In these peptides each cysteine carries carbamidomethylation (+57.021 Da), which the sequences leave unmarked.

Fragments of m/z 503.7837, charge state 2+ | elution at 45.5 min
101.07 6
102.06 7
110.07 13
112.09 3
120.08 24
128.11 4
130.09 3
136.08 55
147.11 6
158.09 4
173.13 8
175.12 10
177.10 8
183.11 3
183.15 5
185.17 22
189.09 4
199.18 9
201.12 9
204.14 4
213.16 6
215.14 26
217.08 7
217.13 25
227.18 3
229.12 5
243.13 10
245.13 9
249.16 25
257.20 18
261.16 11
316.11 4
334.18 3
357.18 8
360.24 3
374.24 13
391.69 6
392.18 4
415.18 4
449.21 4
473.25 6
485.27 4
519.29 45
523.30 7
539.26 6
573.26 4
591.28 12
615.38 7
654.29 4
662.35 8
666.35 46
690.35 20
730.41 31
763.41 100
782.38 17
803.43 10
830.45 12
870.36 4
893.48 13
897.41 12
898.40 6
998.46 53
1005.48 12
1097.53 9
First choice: LYDIQLGGK
ID confidence: 0.99
Mods: none
Matched intensity: 24%
Measured neutral mass: 1005.553 Da
Peaks accounted for: 147.11 (y1), 204.14 (y2), 261.16 (y3), 374.24 (y4), 615.38 (y6), 730.41 (y7), 893.48 (y8), 392.18 (b3), 803.43 (b7), 130.09 (y1-NH3), 485.27 (y5-NH3), 249.16 (a2), 357.18 (int. DIQ), 101.07 (immonium Q), 136.08 (immonium Y)
Likely co-fragmented peptide: KFADEVIIVTDDGSYGRK/4 at m/z 504.01, with 360.24 (y3), 523.30 (y4), 591.28 (b5), 690.35 (b6), 782.38 (y7), 897.41 (y8), 998.46 (y9), 1097.53 (y10)

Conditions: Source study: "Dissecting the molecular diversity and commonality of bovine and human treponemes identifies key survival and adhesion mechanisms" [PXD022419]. Digestion: trypsin. Acquisition was done on Q Exactive.